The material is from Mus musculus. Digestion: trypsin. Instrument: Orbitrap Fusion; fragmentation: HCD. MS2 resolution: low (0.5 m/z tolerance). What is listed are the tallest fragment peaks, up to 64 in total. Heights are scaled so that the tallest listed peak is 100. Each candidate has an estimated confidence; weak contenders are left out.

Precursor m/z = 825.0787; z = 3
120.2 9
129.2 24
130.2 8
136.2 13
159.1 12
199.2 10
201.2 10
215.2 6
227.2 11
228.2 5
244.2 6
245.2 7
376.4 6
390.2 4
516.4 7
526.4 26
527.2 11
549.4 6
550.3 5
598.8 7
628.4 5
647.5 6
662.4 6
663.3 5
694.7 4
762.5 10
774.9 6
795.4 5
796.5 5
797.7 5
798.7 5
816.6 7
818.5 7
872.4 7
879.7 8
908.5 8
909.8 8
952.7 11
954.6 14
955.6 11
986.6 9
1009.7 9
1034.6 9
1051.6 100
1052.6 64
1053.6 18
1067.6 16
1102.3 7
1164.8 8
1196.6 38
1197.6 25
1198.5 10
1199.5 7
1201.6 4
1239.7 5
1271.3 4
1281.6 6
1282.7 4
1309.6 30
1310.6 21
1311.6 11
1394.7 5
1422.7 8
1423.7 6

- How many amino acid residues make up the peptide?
  Peptide length = 20 residues.

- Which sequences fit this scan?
  RVFIMDSCDELIPEYLNFIR
Probability: 99%

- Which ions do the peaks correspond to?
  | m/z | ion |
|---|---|
| 120.2 | immonium F |
| 129.2 | a1 |
| 136.2 | immonium Y |
| 516.4 | b4 |
| 526.4 | y8++ |
| 549.4 | y4 |
| 598.8 | b10++ |
| 647.5 | b5 |
| 662.4 | y5 |
| 762.5 | b6 |
| 954.6 | y7 |
| 1034.6 | y8-NH3 |
| 1051.6 | y8 |
| 1052.6 | y8 iso1 |
| 1067.6 | b9 |
| 1164.8 | y9 |
| 1196.6 | b10 |
| 1197.6 | b10 iso1 |
| 1309.6 | b11 |
| 1310.6 | b11 iso1 |
| 1422.7 | b12 |
| 1423.7 | b12 iso1 |

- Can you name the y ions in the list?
  y4, y5, y7, y8 and y9.

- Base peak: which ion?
  m/z 1051.6 is y8: the last 8 residues (PEYLNFIR), charge 1+.

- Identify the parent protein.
  Heat shock protein HSP 90-beta (Hsp90ab1, P11499), residues 359 to 378.